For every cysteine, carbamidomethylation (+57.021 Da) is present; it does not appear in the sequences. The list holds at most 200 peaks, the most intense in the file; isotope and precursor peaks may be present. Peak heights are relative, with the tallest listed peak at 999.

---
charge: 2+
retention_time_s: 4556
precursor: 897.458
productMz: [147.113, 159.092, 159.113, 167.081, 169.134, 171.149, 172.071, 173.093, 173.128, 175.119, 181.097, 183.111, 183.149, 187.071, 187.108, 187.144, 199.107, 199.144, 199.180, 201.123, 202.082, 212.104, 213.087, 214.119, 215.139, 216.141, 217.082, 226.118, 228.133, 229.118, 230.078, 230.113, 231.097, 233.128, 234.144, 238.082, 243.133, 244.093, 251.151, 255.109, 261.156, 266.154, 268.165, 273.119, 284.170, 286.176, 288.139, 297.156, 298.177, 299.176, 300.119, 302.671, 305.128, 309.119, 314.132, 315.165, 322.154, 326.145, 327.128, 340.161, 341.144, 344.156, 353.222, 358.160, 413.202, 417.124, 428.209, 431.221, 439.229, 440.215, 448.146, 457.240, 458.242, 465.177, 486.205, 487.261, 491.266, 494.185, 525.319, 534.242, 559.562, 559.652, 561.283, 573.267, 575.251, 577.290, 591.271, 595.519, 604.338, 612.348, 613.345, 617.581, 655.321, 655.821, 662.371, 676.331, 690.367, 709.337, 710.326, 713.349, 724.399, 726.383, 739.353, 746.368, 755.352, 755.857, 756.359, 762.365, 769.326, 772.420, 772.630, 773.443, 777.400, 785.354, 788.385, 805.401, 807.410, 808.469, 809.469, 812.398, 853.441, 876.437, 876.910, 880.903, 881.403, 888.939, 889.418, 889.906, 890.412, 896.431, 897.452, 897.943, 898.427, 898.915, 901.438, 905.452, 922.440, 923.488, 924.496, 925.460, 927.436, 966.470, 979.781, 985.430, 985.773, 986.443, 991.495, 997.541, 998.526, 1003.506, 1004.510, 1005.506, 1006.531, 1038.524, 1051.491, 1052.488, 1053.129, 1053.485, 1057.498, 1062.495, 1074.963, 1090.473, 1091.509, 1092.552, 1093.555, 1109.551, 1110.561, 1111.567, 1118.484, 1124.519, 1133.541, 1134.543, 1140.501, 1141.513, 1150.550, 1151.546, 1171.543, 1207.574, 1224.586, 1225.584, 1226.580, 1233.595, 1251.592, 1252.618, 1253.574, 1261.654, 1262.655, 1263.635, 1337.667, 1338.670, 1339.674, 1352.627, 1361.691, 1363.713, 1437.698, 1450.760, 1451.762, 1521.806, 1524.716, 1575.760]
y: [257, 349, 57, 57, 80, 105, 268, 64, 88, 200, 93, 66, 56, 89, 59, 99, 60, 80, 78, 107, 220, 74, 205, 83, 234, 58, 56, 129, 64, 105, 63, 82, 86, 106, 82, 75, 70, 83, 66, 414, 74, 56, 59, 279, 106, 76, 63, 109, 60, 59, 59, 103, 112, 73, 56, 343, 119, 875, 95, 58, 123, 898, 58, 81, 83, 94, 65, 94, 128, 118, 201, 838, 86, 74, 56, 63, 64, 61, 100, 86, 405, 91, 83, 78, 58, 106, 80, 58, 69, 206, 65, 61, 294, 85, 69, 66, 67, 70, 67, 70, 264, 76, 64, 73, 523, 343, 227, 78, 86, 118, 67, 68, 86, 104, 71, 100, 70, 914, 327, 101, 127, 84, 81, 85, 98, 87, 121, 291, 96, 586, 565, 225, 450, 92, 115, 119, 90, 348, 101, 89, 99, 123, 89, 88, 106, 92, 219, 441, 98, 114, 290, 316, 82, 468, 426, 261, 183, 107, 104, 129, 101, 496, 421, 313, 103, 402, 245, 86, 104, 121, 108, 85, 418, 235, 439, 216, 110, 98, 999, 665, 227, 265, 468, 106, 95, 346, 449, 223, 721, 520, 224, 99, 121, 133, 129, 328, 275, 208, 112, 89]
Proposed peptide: (carb)-QTALLDADDPVSQLHK, 99%
Modifications: carbamylation on the N-terminus; Molecular formula: C76H124N22O28; From protein: Recombining binding protein suppressor of hairless (RBPJ, Q06330); Measured neutral mass: 1792.901 Da; Residues the ladder does not order: P10-V11, Q13-L14
Assignments: 1224.586 -> y11, 808.469 -> y7, 344.156 -> b3, 326.145 -> b3-H2O, 457.240 -> b4, 1337.667 -> y12, 1225.584 -> y11 isotope, 897.452 -> parent²⁺, 1338.670 -> y12 isotope, 1038.524 -> y9, 1251.592 -> b12-H2O, 255.109 -> b2-H2O, 1109.551 -> y10, 923.488 -> y8, 315.165 -> internal VSQ, 1450.760 -> y13, 809.469 -> y7 isotope, 273.119 -> b2, 1451.762 -> y13 isotope, 172.071 -> b1, 147.113 -> y1, 1110.561 -> y10 isotope, 1226.580 -> y11 2nd isotope, 1339.674 -> y12 2nd isotope, 1521.806 -> y14, 612.348 -> y5, 213.087 -> internal DP, 439.229 -> b4-H2O, 440.215 -> b4-NH3, 297.156 -> internal VSQ-H2O, 201.123 -> internal LD-CO, 284.170 -> y2, 229.118 -> internal LD, 924.496 -> y8 isotope, 525.319 -> y4, 1207.574 -> y11-NH3, 327.128 -> b3-NH3, 417.124 -> internal DADD, 986.443 -> b9, 187.071 -> internal DA, 888.939 -> parent-NH3²⁺, 458.242 -> b4 isotope, 1111.567 -> y10 2nd isotope, 286.176 -> internal TAL, 251.151 -> internal LH, 173.093 -> internal TA, 739.353 -> b7-NH3, 187.108 -> internal VS, 268.165 -> internal TAL-H2O, 159.113 -> internal VS-CO

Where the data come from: Organism(s): Homo sapiens. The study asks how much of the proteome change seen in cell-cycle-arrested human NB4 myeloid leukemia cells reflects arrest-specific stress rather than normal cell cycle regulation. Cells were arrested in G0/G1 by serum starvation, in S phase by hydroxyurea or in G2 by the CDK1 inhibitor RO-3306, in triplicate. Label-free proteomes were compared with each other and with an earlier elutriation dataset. Sample details: strain: NB4; material: cells; medium: RPMI-1640; method: label-free nanoLC-MS/MS, Q Exactive, Top10 HCD. Enzymatic digestion was performed using trypsin. Fragmentation technique: HCD.